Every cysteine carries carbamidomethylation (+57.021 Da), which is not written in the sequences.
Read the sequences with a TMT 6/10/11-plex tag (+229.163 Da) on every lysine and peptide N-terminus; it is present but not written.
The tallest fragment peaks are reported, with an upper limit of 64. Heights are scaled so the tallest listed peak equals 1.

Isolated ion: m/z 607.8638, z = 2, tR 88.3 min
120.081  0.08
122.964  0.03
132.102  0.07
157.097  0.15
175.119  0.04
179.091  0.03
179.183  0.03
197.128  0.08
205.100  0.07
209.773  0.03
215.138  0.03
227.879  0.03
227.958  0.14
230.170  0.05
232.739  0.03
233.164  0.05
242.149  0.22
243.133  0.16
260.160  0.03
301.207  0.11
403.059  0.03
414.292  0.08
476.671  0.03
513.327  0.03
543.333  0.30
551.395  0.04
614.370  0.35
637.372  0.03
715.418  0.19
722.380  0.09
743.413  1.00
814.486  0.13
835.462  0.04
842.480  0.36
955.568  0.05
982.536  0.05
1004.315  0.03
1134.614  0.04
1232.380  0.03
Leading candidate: ALEAEVLQL, 99%
Error: +0.8 ppm
Precursor neutral mass: 1213.713 Da
Order taken from the database: none
Explained peaks:
- b5, 743.413
- b6, 842.480
- b4, 614.370
- b3, 543.333
- y2-H2O, 242.149
- a5, 715.418
- y2-NH3, 243.133
- a6, 814.486
- b1, 301.207
- b2, 414.292
- y1, 132.102
- b7, 955.568
- tag ion, 230.170
- y2, 260.160

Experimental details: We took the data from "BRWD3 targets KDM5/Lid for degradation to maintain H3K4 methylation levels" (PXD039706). The biological source of the sample is Drosophila melanogaster. Experimental condition: material: embryos; time: 18-24 h after egg laying; extract: anti-HA immunoprecipitation; mixed conditions: BRWD3-HA IP and Oregon-R control IP, 3 replicates each. The proteins underwent trypsin digestion. Instrument: Orbitrap Fusion, HCD.